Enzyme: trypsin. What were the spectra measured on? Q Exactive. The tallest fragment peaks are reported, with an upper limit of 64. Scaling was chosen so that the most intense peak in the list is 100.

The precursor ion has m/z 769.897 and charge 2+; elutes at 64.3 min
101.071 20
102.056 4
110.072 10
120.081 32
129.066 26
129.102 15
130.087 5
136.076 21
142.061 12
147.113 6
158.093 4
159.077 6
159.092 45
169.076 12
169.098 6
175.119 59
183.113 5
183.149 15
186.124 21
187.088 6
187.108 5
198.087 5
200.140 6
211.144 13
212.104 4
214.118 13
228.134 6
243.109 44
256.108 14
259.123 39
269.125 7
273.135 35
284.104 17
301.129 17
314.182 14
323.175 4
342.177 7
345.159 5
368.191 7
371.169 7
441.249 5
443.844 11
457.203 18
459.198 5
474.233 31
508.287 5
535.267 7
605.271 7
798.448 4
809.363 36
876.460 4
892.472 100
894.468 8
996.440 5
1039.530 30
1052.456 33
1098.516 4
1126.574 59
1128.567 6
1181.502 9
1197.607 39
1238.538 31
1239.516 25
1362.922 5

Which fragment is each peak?
| m/z | ion |
|---|---|
| 175.119 | y1 +R |
| 535.267 | y4 +TQM |
| 892.472 | y7 +PLF |
| 1126.574 | y9 +SF |
| 1197.607 | y10 +A |
| 129.066 | b2 +GA |
| 243.109 | b3 +N |
| 342.177 | b4 +V |
| 158.093 | y1-NH3 |
| 101.071 | a2 |
| 314.182 | a4 |
| 120.081 | immonium F |

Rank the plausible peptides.
GANVASFPLFTQMR, probability 99%

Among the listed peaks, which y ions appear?
y1, y4, y7, y9 and y10.

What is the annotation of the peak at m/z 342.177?
m/z 342.177 is assigned as b4, that is, the first 4 residues (GANV), charge 1+.

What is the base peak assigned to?
Identity of m/z 892.472: y7 - the last 7 residues (PLFTQMR), charge 1+.

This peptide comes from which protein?
HAMP domain-containing protein (HMPREF9195_01860, A0AA87TEF3, Treponema medium), residues 242 to 255.